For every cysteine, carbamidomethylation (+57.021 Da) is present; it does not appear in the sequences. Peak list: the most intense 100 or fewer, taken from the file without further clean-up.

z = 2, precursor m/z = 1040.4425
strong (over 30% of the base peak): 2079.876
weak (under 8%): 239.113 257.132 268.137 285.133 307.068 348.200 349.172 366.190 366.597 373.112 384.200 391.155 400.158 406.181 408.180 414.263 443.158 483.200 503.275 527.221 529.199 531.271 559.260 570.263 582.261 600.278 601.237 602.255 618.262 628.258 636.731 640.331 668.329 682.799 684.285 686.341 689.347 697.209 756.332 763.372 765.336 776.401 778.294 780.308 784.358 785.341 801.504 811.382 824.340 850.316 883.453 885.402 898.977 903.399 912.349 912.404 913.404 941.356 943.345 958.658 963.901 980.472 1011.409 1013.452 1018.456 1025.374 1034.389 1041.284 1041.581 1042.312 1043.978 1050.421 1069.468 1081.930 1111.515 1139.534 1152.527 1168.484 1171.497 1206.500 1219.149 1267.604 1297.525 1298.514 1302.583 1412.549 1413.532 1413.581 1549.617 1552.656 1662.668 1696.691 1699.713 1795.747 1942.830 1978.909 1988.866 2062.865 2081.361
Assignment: HFVFHDEQVYCPDCAR
Certainty: almost certain, 99%
Elemental formula: C91H126N26O27S2; Monoisotopic mass: 2078.8727 Da; Mass error: -1.1 ppm; Share of listed intensity explained: 85%; Protein's organism: Mus musculus; Precursor neutral mass: 2078.870 Da; Residues the ladder does not order: Q8-V9, P12-D13, C14-R16
Fragment assignments:
y3 +CAR: 406.181
y5 +PD: 618.262
y6 +C: 778.294
y7 +Y: 941.356
y9 +QV: 1168.484
y10 +E: 1297.525
y11 +D: 1412.549
y12 +H: 1549.617
y13 +F: 1696.691
y14 +V: 1795.747
y15 +F: 1942.830
b2 +HF: 285.133
b3 +V: 384.200
b4 +F: 531.271
b5 +H: 668.329
b7 +DE: 912.404
b9 +QV: 1139.534
b9^2+: 570.263
b10 +Y: 1302.583
y5-NH3: 601.237
b3-H2O: 366.190
b6-H2O: 765.336
a4: 503.275
a5: 640.331
precursor: 2079.876

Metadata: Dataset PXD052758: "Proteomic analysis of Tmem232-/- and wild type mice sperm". The sample material stems from Mus musculus. Sperm lysed in 8 M urea with protease inhibitors, sonicated, BCA-quantified, trypsin-digested, TMT-labelled; UPLC coupled to timsTOF Pro; MaxQuant search against UniProt mouse. The sample: material: sperm from caudal epididymis; time: 8 weeks old; multiplexed genotypes: Tmem232 knockout and wild type. Proteins were subjected to digestion with trypsin. Instrument of acquisition: timsTOF Pro. Fragments with a clear isotope pattern were recalculated as singly charged ions.